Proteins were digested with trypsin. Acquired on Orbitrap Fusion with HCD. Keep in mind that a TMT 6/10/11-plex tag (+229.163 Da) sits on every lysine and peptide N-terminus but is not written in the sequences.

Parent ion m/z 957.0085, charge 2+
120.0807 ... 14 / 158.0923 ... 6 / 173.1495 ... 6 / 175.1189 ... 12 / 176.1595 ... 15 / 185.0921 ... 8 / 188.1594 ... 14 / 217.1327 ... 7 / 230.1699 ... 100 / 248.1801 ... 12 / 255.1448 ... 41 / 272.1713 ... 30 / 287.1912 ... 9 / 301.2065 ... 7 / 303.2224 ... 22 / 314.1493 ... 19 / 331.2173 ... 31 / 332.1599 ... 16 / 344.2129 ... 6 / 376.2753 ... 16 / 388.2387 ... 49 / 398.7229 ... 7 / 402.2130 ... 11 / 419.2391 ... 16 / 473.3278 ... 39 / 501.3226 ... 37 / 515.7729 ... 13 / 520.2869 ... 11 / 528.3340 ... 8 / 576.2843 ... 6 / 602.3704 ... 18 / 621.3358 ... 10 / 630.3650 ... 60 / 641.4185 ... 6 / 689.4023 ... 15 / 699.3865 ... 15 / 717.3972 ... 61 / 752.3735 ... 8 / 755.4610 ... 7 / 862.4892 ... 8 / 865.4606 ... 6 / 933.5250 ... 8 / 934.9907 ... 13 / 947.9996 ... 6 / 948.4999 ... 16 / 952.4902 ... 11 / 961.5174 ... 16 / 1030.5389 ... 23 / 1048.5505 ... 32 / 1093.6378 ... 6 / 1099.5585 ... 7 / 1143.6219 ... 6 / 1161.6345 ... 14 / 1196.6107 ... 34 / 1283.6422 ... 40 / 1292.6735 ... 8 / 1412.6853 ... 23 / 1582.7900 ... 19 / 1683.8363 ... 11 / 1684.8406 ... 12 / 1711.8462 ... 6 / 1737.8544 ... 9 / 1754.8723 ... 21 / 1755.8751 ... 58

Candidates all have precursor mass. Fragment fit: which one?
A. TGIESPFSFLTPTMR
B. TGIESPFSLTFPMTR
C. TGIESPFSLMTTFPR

TGIESPFSLMTTFPR (C). Per candidate, the matched b and y ions number 15 for A, 17 for B and 22 for C.

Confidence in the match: 0.99
Fragment matches: y1 at 175.1189 | y2 at 272.1713 | y3 at 419.2391 | y4 at 520.2869 | y5 at 621.3358 | y6 at 752.3735 | y7 at 865.4606 | y8 at 952.4902 | y9 at 1099.5585 | y10 at 1196.6107 | y11 at 1283.6422 | y12 at 1412.6853 | y14 at 1582.7900 | b1 at 331.2173 | b2 at 388.2387 | b3 at 501.3226 | b4 at 630.3650 | b5 at 717.3972 | b7 at 961.5174 | b8 at 1048.5505 | b9 at 1161.6345 | b10 at 1292.6735 | y1-NH3 at 158.0923 | y2-NH3 at 255.1448 | y3-NH3 at 402.2130 | b5-H2O at 699.3865 | b8-H2O at 1030.5389 | b9-H2O at 1143.6219 | a1 at 303.2224 | a3 at 473.3278 | a4 at 602.3704 | a5 at 689.4023 | a7 at 933.5250 | prec-H2O²⁺ at 947.9996 | int. SP at 185.0921 | int. SPF-H2O at 314.1493 | int. SPF at 332.1599 | int. PFSLM at 576.2843 | F immonium at 120.0807 | whole tag at 230.1699